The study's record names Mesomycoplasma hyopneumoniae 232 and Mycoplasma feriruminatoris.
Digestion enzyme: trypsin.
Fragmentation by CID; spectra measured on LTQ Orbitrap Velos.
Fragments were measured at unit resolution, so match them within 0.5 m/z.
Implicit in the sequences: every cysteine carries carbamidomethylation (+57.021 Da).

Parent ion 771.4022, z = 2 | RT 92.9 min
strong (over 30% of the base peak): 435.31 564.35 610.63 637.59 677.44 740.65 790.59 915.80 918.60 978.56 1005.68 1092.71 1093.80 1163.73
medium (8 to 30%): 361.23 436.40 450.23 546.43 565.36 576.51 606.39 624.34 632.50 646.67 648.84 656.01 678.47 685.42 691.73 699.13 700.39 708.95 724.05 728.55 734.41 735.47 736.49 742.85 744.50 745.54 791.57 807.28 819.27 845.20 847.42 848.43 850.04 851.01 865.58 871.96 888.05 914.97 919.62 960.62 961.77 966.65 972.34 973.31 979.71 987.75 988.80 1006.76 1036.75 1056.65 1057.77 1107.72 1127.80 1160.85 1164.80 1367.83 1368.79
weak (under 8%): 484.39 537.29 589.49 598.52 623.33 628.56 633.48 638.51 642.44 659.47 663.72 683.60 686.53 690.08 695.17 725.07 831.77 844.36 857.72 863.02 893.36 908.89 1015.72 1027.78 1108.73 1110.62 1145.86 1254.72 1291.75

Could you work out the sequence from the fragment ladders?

The precursor m/z of 771.4022 at charge 2+ translates to a neutral mass of 1540.790 Da.

Here is the y series, read from the C-terminus and starting from water plus a proton (19.018):
y(n) 435.31: +416.29 = a gap that this step does not resolve
y(n) 564.35: +129.04 = E
y(n) 677.44: +113.09 = L/I
y(n) 790.59: +113.15 = L/I
y(n) 918.60: +128.01 = K/Q
y(n) 1005.68: +87.08 = S
y(n) 1092.71: +87.03 = S
y(n) 1163.73: +71.02 = A
y(n) 1291.75: +128.02 = K/Q
MH+ minus the last y ion: 250.05 = a gap consistent with H + L/I, or S + Y

We read the b series from the N-terminus, starting from a proton (1.007):
b(n) 450.23: +449.22 = a gap that this step does not resolve
b(n) 537.29: +87.06 = S
b(n) 624.34: +87.05 = S
b(n) 865.58: +241.24 = a gap consistent with K/Q + L/I
b(n) 978.56: +112.98 = L/I
b(n) 1107.72: +129.16 = E
b(n) 1254.72: +147.00 = F
b(n) 1367.83: +113.11 = L/I
Remainder from the last b ion to MH+ minus water: 155.96 = R

Putting the steps together: [250.05 Da](K/Q)ASS(K/Q)LLEFLR. This is not a full sequence. Any L could be I.

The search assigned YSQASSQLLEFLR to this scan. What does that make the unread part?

Gap 250.05 -> YS (250.095)
Peptide mass: 1540.789 Da (calculated).

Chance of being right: 99%
Ion assignments:
y3	435.31
y4	564.35
y5	677.44
y6	790.59
y7	918.60
y8	1005.68
y9	1092.71
y10	1163.73
y11	1291.75
y12²⁺	690.08
b4	450.23
b5	537.29
b6	624.34
b8	865.58
b9	978.56
b10	1107.72
b11	1254.72
b12	1367.83
y5-H2O	659.47
b3-H2O	361.23
b6-H2O	606.39
b7-H2O	734.41
b8-H2O	847.42
b9-H2O	960.62
y3 M+1	436.40
y4 M+1	565.36
y5 M+1	678.47
y6 M+1	791.57
y7 M+1	919.62
b9-H2O M+1	961.77
b9 M+1	979.71
y8 M+1	1006.76
y9 M+1	1093.80
b10 M+1	1108.73
y10 M+1	1164.80
b12 M+1	1368.79